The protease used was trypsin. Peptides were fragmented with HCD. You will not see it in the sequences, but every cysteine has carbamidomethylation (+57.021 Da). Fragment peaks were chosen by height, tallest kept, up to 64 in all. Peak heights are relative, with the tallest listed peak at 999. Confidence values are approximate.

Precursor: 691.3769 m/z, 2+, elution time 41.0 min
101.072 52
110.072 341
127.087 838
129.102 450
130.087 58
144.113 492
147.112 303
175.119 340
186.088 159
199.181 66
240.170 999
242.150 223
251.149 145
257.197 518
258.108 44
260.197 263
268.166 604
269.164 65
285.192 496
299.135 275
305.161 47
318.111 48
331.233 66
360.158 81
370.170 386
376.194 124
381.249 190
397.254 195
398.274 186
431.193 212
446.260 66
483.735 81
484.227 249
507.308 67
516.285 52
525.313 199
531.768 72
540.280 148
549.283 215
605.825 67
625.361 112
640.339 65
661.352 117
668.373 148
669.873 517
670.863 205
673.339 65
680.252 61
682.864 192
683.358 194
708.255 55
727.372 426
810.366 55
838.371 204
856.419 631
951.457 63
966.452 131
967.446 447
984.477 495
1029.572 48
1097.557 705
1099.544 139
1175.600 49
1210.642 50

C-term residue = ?
Residue: lysine (K).

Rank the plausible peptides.
  [+43.0058]-KLIQESDQHLK - 95%

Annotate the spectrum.
y1 at 147.112 | y2 at 260.197 | y3 at 397.254 | y4 at 525.313 | y5 at 640.339 | y6 at 727.372 | y7 at 856.419 | y8 at 984.477 | y9 at 1097.557 | y9(2+) at 549.283 | y10 at 1210.642 | y10(2+) at 605.825 | b2 at 285.192 | b3 at 398.274 | y1-H2O at 129.102 | y1-NH3 at 130.087 | y8-H2O at 966.452 | y8-NH3 at 967.446 | y8-H2O(2+) at 483.735 | y8-NH3(2+) at 484.227 | y9-H2O(2+) at 540.280 | b2-NH3 at 268.166 | b3-NH3 at 381.249 | a1 at 144.113 | a2 at 257.197 | precursor-NH3(2+) at 682.864 | internal IQ at 242.150 | internal HL at 251.149 | internal QE at 258.108 | immonium Q at 101.072 | immonium H at 110.072

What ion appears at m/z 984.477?
At m/z 984.477 the ion is y8, which denotes the last 8 residues (QESDQHLK), charge 1+.

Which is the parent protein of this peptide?
Transcription elongation regulator 1 (TCERG1, O14776), residues 1035 to 1045.